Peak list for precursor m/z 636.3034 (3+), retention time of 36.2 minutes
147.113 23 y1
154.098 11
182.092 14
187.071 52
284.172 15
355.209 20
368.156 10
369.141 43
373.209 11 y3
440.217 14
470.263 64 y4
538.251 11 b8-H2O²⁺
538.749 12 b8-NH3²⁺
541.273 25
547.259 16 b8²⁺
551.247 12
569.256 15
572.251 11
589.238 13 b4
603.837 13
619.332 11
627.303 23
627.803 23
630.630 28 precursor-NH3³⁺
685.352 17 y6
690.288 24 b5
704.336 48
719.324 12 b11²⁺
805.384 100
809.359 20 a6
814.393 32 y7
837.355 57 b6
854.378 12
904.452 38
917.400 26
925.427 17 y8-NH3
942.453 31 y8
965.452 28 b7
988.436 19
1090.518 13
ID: C(+71.04)REETFKQESQPPEK [confident, 99%]
Calculated monoisotopic mass: 1905.8891 Da
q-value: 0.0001
Source protein: Centrosomal protein of 170 kDa (CEP170, Q5SW79)
Measured neutral mass: 1905.888 Da
Order not shown by the fragments: C1-E4, S10-Q11, P13-E14

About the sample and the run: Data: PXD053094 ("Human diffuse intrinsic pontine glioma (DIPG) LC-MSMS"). The biological material was derived from Homo sapiens. The sample: material: anti-Flag immunoprecipitate from whole-cell lysate; extract: Flag affinity pull-down, SDS-PAGE gel bands. Enzymatic digestion was performed using trypsin. Fragmentation was carried out by HCD, with Q Exactive HF as the instrument.